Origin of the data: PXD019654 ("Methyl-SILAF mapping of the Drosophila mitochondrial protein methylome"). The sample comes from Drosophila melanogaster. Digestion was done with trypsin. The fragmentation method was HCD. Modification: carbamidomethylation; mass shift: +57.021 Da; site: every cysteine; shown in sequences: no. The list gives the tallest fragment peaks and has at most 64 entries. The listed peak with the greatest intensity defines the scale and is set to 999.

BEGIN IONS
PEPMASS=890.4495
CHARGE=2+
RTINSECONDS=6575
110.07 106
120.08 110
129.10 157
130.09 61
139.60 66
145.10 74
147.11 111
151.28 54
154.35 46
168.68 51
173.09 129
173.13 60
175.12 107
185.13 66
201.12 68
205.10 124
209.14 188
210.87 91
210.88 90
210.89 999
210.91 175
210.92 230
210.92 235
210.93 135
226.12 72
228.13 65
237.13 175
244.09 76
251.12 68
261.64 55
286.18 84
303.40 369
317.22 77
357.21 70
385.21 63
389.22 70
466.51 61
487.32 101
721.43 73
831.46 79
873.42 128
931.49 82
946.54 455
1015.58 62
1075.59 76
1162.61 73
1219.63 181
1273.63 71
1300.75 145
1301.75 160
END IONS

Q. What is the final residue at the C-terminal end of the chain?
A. Residue: lysine (K).

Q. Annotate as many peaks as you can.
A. 147.11 y1 | 317.22 y3 | 487.32 y5 | 721.43 y7 | 946.54 y9 | 1075.59 y10 | 1162.61 y11 | 1219.63 y12 | 205.10 b2 | 129.10 y1-18 | 130.09 y1-17 | 228.13 GIG internal | 120.08 F immonium

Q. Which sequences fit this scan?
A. FGLNEGSEPQAYGIGLK 0.99

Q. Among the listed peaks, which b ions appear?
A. b2.

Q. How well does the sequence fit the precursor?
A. m/z calculated: 890.4492. Resulting error: +0.3 ppm.

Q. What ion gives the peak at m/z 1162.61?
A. m/z 1162.61 = y11; the last 11 residues (SEPQAYGIGLK), charge 1+.